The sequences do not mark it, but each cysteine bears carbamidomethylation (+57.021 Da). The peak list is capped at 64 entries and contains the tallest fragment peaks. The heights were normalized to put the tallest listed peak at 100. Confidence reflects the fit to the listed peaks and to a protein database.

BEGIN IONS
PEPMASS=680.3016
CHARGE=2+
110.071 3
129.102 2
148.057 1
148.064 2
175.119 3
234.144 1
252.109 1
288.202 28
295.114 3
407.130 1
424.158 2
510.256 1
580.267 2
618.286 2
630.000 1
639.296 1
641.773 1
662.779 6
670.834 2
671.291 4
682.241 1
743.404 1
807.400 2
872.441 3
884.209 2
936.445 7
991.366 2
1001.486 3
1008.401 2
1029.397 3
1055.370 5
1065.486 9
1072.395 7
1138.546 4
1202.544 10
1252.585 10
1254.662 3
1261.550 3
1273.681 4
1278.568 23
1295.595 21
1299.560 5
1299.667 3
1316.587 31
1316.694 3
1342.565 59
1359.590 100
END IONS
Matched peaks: 175.119 = y1 +R | 288.202 = y2 +L | 807.400 = y6 | 936.445 = y7 +E | 1065.486 = y8 +E | 1202.544 = y9 +H | 295.114 = b2 +(carb)-NH | 424.158 = b3 +E | 682.241 = b5 +EE | 1072.395 = b8 +M(ox)KD | 743.404 = y6-CH4SO | 872.441 = y7-CH4SO | 1001.486 = y8-CH4SO | 1138.546 = y9-CH4SO | 407.130 = b3-NH3 | 1008.401 = b8-CH4SO | 1055.370 = b8-NH3 | 671.291 = p-H2O++ | 1359.590 = p | 110.071 = immonium H
Best candidate: (carb)-NHEEEM(ox)KDLR [90%]
Mods: carbamylation on the N-terminus and oxidation on M6
Error: +0.1 ppm
Share of listed intensity explained: 51%
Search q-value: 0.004
From protein: Keratin, type I cytoskeletal 10 (KRT10, P13645)
Residues: 286-295
Protein's organism: Homo sapiens
Observed mass: 1358.589 Da
Order not fixed by the main ion series: M6-D8

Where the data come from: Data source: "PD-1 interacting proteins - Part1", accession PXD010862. The analysed material came from Mus musculus. Digestion: trypsin. Run on Orbitrap Fusion Lumos. Where isotope peaks gave a fragment's charge, it was converted to its singly charged m/z.